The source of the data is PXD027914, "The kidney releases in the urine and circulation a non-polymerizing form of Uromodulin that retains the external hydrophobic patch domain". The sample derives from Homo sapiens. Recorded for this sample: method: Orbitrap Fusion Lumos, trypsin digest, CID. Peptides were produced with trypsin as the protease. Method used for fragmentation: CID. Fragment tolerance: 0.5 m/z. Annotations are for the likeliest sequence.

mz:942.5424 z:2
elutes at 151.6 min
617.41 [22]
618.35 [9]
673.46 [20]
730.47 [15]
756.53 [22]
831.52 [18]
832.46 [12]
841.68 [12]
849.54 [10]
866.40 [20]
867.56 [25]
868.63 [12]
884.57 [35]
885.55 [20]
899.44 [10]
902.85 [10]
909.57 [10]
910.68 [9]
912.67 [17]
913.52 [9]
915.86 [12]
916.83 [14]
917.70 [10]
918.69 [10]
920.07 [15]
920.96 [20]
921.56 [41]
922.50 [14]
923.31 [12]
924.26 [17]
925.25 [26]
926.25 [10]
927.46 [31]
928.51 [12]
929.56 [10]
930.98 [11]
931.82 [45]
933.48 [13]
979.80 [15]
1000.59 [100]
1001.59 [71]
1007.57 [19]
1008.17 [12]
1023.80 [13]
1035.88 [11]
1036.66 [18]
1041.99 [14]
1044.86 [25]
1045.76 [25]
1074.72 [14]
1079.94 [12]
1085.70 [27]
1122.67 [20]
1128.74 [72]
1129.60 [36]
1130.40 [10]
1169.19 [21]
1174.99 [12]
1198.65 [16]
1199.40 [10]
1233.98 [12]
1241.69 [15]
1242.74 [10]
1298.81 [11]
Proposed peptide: unknown